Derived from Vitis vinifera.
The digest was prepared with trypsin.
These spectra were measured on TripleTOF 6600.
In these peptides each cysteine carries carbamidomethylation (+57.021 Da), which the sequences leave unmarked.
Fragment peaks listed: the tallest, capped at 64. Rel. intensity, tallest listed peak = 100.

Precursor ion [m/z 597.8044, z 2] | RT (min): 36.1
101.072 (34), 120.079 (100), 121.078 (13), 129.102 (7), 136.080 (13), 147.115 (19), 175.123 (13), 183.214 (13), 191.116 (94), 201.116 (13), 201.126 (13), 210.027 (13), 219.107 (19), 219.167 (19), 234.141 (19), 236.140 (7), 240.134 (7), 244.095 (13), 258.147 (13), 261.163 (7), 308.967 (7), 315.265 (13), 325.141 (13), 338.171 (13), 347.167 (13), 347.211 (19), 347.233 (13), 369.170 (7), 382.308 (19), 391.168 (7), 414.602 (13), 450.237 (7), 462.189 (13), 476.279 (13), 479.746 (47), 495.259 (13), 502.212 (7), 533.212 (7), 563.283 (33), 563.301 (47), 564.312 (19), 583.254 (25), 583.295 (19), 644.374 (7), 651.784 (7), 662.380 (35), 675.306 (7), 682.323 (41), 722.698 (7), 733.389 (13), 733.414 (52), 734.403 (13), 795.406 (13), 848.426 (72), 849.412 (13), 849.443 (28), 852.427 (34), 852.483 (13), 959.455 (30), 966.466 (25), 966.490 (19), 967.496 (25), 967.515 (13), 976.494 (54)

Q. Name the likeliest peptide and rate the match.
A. AFQDAVSELSK (confidence 99%)

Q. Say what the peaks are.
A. Q immonium 101.072, F immonium 120.079, y1-H2O 129.102, y1 147.115, a2 191.116, internal LS 201.126, b2 219.107, y2 234.141, internal AVS-H2O 240.134, internal QD 244.095, internal AVS 258.147, b3 347.167, y3 347.233, b4 462.189, y4 476.279, y9-H2O++ 479.746, y5 563.301, y5 M+1 564.312, y6-H2O 644.374, y6 662.380, y7 733.414, y8 848.426, y8 M+1 849.443, y9-NH3 959.455, y9 976.494

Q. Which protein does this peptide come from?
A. Probable polygalacturonase (GSVIVT00026920001, A7PZL3), residues 81 to 91; it is shared, with other genes numbering 1.